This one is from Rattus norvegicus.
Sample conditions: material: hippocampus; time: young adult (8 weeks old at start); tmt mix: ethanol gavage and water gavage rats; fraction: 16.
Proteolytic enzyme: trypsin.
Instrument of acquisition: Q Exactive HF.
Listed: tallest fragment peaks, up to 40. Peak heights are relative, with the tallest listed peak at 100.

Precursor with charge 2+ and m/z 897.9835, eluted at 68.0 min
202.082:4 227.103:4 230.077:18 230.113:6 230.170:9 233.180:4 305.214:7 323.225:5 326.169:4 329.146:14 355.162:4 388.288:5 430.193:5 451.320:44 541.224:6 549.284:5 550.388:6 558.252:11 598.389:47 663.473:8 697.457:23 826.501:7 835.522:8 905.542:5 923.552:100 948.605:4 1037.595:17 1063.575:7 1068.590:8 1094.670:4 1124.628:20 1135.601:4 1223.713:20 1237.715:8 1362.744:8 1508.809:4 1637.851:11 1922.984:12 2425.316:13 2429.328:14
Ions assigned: 202.08 a2; 227.10 internal PE; 230.08 b2; 230.11 internal TGA; 305.21 whole tag; 326.17 internal PEV; 329.15 b3; 430.19 b4; 451.32 y1; 541.22 b6-NH3; 558.25 b6; 598.39 y2; 697.46 y3; 826.50 y4; 905.54 y5-H2O; 923.55 y5; 1037.60 y6; 1124.63 y7; 1237.72 y8
Best hit: NDVTGALSNPEVFK(+304.21), probability 99%
Mods: a TMTpro tag on K14 | Formula: C73[13C]7H128N18[15N]2O26 | Precursor mass error: +2.2 ppm | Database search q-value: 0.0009 | Protein's organism: Rattus norvegicus | Precursor neutral mass: 1793.952 Da